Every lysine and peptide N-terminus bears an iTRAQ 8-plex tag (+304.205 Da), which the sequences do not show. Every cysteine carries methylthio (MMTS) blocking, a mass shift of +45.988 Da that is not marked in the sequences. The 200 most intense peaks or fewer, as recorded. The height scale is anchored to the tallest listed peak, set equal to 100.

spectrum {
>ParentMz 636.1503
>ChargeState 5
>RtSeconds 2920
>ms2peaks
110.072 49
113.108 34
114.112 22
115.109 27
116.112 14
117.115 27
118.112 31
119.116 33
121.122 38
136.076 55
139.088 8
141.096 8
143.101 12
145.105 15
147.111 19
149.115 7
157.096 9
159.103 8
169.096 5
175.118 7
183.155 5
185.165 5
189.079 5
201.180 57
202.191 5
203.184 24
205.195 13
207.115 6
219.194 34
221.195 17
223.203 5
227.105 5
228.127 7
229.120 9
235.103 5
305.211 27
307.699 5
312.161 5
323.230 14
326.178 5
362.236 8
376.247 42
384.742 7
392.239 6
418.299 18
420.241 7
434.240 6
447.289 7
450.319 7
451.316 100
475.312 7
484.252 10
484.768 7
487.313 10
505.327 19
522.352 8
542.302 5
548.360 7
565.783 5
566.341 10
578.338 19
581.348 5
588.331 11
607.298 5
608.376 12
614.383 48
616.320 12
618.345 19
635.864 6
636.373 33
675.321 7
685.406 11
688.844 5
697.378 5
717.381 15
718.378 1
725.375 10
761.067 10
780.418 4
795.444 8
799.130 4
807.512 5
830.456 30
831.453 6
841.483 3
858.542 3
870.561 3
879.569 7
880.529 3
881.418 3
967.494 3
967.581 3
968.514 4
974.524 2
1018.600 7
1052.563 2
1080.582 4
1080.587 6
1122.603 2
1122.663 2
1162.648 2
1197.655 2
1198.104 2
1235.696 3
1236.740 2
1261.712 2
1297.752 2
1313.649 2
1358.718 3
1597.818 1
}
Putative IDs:
1. APDELHYTYLDTFGRPVIVAYK (very likely, 90%)
Mods: only the fixed ones
Molecular formula: C135[13C]14H226N34[15N]2O40
Theoretical neutral mass: 3175.7167 Da
Matched intensity: 49%
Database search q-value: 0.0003
Order not fixed by the main ion series: P2-D3, Y9-V19
Assigned peaks: {"451.316": "y1", "614.383": "y2", "307.699": "y2++", "685.406": "y3", "376.247": "b1", "588.331": "b3", "717.381": "b4", "830.456": "b5", "484.252": "b6++", "565.783": "b7++", "616.320": "b8++", "880.529": "y5-NH3", "688.844": "b9-H2O++", "110.072": "immonium H", "136.076": "immonium Y", "305.211": "tag ion", "113.108": "reporter", "114.112": "reporter", "115.109": "reporter", "116.112": "reporter", "117.115": "reporter", "118.112": "reporter", "119.116": "reporter", "121.122": "reporter", "831.453": "b5 isotope"}

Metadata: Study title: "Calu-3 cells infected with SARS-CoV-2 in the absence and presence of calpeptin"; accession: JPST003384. This sample is of Homo sapiens origin. Recorded for this sample: strain: Calu-3; material: cells. Protease for the digest: trypsin. The data come from TripleTOF 5600.